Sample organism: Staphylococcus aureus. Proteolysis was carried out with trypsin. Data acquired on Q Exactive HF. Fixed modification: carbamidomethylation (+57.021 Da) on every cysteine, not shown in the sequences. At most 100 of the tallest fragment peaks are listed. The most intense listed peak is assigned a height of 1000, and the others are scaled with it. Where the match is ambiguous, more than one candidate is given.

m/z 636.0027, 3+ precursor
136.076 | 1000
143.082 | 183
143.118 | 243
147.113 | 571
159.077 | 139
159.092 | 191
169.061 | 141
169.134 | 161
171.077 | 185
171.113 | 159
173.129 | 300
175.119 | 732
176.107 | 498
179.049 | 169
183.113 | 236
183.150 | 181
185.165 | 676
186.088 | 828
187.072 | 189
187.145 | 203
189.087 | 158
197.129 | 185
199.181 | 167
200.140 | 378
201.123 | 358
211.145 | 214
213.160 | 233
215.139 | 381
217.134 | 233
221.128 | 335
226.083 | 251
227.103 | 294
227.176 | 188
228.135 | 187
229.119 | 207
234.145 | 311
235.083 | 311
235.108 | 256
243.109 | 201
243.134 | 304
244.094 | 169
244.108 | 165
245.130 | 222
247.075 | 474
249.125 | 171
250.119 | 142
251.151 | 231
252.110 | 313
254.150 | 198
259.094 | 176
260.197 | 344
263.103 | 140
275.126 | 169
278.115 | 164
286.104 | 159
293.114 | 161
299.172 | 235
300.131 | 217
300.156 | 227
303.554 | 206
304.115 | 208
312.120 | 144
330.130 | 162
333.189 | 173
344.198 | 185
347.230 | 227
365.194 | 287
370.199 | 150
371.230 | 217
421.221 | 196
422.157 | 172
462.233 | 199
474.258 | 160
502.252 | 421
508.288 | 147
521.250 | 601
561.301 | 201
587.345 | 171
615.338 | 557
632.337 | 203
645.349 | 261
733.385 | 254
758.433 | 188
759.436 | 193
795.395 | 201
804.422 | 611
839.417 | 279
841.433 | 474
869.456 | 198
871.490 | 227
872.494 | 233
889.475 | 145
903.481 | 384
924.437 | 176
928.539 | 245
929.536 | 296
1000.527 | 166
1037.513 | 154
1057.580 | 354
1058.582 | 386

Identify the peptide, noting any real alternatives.
* NIHHLPEILEEAYLSK | 0.90

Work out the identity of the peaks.
Imm-Y = 136.076; y1 = 147.113; a2 = 200.140; b2 = 228.135; y2 = 234.145; y3 = 347.230; b3 = 365.194; b7(2+) = 421.221; a4 = 474.258; b4 = 502.252; a5 = 587.345; b5 = 615.338; y7 = 839.417; b7 = 841.433

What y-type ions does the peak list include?
y1, y2, y3 and y7.